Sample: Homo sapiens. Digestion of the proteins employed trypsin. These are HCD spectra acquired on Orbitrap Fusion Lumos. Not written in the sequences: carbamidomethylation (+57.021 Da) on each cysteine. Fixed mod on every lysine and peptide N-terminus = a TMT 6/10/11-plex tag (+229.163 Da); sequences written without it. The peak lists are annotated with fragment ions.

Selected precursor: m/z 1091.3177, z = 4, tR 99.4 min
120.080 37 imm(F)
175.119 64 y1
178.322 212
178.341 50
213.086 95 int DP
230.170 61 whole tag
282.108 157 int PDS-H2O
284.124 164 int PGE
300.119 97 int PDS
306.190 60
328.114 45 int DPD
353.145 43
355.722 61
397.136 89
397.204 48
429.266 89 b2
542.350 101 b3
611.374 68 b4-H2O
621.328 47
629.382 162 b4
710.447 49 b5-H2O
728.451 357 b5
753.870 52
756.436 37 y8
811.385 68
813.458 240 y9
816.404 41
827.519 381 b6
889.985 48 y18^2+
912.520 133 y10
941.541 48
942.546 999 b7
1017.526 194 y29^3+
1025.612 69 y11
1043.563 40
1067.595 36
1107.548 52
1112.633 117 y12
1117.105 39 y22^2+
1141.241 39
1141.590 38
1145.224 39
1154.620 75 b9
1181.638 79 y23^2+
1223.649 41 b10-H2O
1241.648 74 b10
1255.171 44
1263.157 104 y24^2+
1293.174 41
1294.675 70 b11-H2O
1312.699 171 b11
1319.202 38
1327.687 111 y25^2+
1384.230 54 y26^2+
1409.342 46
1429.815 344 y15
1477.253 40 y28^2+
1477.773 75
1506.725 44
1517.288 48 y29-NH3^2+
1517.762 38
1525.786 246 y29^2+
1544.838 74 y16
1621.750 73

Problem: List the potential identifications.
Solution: AQLSVVDPDSAPGEIEYEVQRAPHN[+0.9840]GFLSLVGGGLGPVTR [0.98]